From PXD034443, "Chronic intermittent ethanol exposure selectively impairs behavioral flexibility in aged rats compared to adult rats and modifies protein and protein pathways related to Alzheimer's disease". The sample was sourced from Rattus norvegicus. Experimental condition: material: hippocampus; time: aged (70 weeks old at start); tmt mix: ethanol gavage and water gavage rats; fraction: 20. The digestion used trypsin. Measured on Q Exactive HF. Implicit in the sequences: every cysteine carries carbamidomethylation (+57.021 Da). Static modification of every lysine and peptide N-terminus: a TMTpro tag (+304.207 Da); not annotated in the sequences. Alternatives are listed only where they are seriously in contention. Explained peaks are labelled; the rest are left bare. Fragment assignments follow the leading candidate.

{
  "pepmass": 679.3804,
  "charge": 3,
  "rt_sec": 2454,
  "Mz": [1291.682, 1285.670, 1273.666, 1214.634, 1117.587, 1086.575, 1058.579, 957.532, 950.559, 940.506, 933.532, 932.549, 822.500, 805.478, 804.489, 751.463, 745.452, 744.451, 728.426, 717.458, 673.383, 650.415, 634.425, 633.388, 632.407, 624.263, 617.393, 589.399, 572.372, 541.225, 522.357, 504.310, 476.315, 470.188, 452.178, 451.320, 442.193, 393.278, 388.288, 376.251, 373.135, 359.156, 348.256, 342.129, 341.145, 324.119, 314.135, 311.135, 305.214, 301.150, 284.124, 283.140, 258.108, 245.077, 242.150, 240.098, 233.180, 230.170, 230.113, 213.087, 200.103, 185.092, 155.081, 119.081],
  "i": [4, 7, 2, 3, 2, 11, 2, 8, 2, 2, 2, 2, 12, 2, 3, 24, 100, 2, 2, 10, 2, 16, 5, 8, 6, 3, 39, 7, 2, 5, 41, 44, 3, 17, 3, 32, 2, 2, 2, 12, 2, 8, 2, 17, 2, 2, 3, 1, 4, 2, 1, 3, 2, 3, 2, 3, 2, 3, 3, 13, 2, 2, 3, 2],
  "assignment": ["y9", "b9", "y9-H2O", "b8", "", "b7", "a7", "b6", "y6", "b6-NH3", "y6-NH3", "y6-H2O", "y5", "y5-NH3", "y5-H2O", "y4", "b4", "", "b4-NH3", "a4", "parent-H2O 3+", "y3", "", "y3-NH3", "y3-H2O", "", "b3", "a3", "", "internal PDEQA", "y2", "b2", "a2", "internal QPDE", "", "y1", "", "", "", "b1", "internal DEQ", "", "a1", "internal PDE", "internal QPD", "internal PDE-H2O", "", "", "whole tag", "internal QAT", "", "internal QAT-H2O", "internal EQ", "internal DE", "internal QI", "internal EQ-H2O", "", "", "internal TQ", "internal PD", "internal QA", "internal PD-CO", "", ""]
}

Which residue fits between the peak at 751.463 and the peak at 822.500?
Subtraction gives 71.037, which matches the residue mass of alanine (A) (71.037).

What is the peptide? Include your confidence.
{"AQIQPDEQATQAK": "99%"}

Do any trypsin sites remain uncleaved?
The peptide contains none.

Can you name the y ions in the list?
y1, y2, y3, y4, y5, y6 and y9.

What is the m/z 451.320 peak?
m/z: 451.320 | Ion: y1 | Description: the last residue (K), charge 1+